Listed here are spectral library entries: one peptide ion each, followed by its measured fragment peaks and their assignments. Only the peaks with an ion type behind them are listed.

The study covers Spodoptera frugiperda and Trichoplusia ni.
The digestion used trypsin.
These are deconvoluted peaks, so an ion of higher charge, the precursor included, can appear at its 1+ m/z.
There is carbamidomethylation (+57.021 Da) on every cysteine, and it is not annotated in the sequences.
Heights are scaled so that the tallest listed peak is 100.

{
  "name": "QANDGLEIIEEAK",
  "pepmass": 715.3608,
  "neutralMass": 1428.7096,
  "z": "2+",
  "Mz": [129.102, 130.087, 147.113, 172.108, 182.093, 183.076, 200.103, 200.139, 218.150, 287.099, 296.135, 297.119, 300.155, 329.182, 347.192, 356.218, 372.178, 411.162, 458.225, 469.168, 476.235, 589.320, 702.403, 710.304, 813.436, 823.392, 831.446, 944.530, 1001.554, 1116.579, 1194.574, 1230.628],
  "rel": [75, 43, 84, 79, 52, 53, 48, 22, 100, 40, 17, 67, 24, 55, 44, 19, 24, 31, 30, 61, 76, 76, 51, 42, 19, 33, 62, 16, 45, 17, 15, 28],
  "annotation": ["y1-H2O", "y1-NH3", "y1", "a2", "b2-H2O", "b2-NH3", "b2", "y2-H2O", "y2", "internal NDG", "b3-H2O", "b3-NH3", "internal GLE", "y3-H2O", "y3", "internal LEI", "internal IEE", "b4-H2O", "y4-H2O", "b5-NH3", "y4", "y5", "y6", "b7-H2O", "y7-H2O", "b8-H2O", "y7", "y8", "y9", "y10", "b11-H2O", "y11"]
}
Probability: 99%

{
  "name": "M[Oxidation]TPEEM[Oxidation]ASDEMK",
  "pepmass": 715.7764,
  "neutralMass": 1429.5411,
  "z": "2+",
  "Mz": [129.102, 130.086, 147.113, 185.092, 221.095, 249.090, 278.153, 356.144, 389.189, 522.225, 609.259, 680.292, 763.329, 827.325, 892.370, 938.358, 956.368, 1021.415, 1085.410, 1118.469, 1182.464],
  "rel": [46, 29, 53, 13, 75, 47, 25, 33, 16, 10, 20, 17, 23, 21, 27, 9, 21, 18, 17, 100, 79],
  "annotation": ["y1-H2O", "y1-NH3", "y1", "b2-CH4SO", "a2", "b2", "y2", "internal PEE", "y3-H2O", "y4", "y5", "y6", "y7-CH4SO", "y7", "y8-CH4SO", "y8-H2O", "y8", "y9-CH4SO", "y9", "y10-CH4SO", "y10"]
}
Probability: 99%

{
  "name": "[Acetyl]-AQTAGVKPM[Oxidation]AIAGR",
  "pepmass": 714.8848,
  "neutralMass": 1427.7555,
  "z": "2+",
  "Mz": [114.055, 129.066, 158.092, 175.119, 202.119, 212.103, 214.119, 228.134, 230.113, 232.140, 242.114, 286.152, 303.178, 315.166, 325.151, 329.182, 343.161, 358.173, 396.188, 414.198, 416.262, 453.209, 454.195, 471.220, 487.300, 667.388, 731.386, 795.484, 859.481, 894.552, 951.573, 958.549, 1015.571, 1022.610, 1086.610, 1123.658, 1187.657, 1251.720, 1428.757],
  "rel": [23, 5, 4, 20, 3, 11, 7, 6, 9, 5, 59, 5, 10, 6, 59, 4, 34, 4, 44, 23, 4, 9, 6, 44, 7, 100, 46, 51, 32, 12, 66, 4, 28, 44, 22, 38, 17, 7, 47],
  "annotation": ["b1", "internal AG", "y1-NH3", "y1", "internal QT-CO", "internal QT-H2O", "a2", "internal AGV", "internal QT", "y2", "b2", "y3-NH3", "y3", "a3", "b3-H2O", "internal TAGV", "b3", "internal QTAG", "b4-H2O", "b4", "y4", "b5-H2O", "b5-NH3", "b5", "y5", "y7-CH4SO", "y7", "y8-CH4SO", "y8", "y9-CH4SO", "y10-CH4SO", "y9", "y10", "y11-CH4SO", "y11", "y12-CH4SO", "y12", "y13-CH4SO", "precursor"]
}
Probability: 99%

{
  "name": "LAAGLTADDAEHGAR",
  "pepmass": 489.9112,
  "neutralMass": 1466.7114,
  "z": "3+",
  "Mz": [110.072, 115.087, 129.066, 143.082, 143.118, 145.097, 155.081, 157.134, 158.092, 159.077, 171.113, 173.092, 175.119, 185.129, 187.071, 187.144, 197.129, 200.103, 215.139, 220.622, 242.150, 246.156, 254.150, 272.160, 285.193, 288.119, 302.098, 303.177, 313.187, 343.197, 403.146, 423.210, 440.237, 569.278, 640.316, 738.317, 755.342, 853.348, 870.370, 923.393, 941.406, 1024.443, 1042.454, 1194.551, 1212.557],
  "rel": [14, 11, 5, 10, 26, 30, 7, 100, 3, 4, 12, 18, 26, 80, 5, 7, 11, 20, 10, 7, 14, 4, 13, 12, 12, 7, 6, 28, 7, 8, 4, 4, 47, 20, 51, 3, 52, 4, 84, 5, 78, 15, 79, 7, 7],
  "annotation": ["immonium H", "internal AA-CO", "internal AG", "internal AA", "internal GL-CO", "internal TA-CO", "internal TA-H2O", "a2", "y1-NH3", "internal AD-CO", "internal GL", "internal TA", "y1", "b2", "internal AD", "internal LT-CO", "internal LT-H2O", "internal AAG", "internal LT", "y4 2+", "internal AGL", "y2", "internal GLT-H2O", "internal GLT", "a4", "internal TAD", "internal ADD", "y3", "b4", "internal AGLT", "internal TADD", "y4-NH3", "y4", "y5", "y6", "y7-NH3", "y7", "y8-NH3", "y8", "y9-H2O", "y9", "y10-H2O", "y10", "y12-H2O", "y12"]
}
Probability: 99%

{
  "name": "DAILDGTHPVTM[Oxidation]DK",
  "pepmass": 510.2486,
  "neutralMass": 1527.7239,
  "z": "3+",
  "Mz": [110.072, 129.102, 130.086, 147.113, 159.076, 169.061, 187.071, 262.140, 296.135, 300.156, 411.162, 446.224, 642.346, 706.343, 779.406, 843.404, 937.475, 1001.471, 1052.499, 1116.498, 1165.586, 1229.580],
  "rel": [100, 26, 18, 28, 75, 16, 53, 11, 10, 15, 9, 11, 48, 62, 12, 21, 11, 18, 17, 21, 13, 24],
  "annotation": ["immonium H", "y1-H2O", "y1-NH3", "y1", "a2", "b2-H2O", "b2", "y2", "internal GTH", "b3", "internal DGTH", "y4-CH4SO", "y6-CH4SO", "y6", "y7-CH4SO", "y7", "y9-CH4SO", "y9", "y10-CH4SO", "y10", "y11-CH4SO", "y11"]
}
Probability: 99%